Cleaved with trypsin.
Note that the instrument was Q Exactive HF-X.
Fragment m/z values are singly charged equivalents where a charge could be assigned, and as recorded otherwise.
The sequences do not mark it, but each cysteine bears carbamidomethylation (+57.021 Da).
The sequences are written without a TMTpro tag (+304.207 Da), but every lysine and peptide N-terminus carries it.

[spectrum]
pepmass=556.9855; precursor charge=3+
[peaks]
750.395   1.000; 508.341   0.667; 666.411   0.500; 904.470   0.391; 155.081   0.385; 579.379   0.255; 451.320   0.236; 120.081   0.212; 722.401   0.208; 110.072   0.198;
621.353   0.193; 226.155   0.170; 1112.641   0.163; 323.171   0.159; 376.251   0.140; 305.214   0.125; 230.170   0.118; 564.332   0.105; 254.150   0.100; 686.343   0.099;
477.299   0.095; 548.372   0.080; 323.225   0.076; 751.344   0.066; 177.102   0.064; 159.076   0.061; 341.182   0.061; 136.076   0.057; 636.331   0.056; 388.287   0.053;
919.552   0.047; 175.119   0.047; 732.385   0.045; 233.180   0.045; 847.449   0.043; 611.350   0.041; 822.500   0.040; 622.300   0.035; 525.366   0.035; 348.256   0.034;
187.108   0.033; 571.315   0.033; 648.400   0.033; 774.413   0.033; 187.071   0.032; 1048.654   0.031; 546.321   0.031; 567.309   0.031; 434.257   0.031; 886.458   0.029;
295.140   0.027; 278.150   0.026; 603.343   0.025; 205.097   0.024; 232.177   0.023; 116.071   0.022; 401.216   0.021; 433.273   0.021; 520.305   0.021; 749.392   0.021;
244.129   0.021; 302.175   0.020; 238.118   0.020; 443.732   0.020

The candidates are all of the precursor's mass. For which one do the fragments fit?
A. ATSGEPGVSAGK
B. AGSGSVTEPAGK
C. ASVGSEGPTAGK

A
Compare the matched b and y ions: 13 for A, 6 for B and 4 for C.

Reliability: confident
Identified fragments: 155.081 (PG internal), 159.076 (SA internal), 187.071 (GE internal), 187.108 (VS internal), 244.129 (GVS internal), 254.150 (PGV internal), 305.214 (cleaved tag), 341.182 (PGVS internal), 348.256 (a1), 376.251 (b1), 451.320 (y1), 477.299 (b2), 508.341 (y2), 546.321 (b3-H2O), 564.332 (b3), 579.379 (y3), 603.343 (b4-H2O), 621.353 (b4), 648.400 (y4-H2O), 666.411 (y4), 722.401 (a5), 732.385 (b5-H2O), 750.395 (b5), 822.500 (y6), 847.449 (b6), 886.458 (b7-H2O), 904.470 (b7), 919.552 (y7)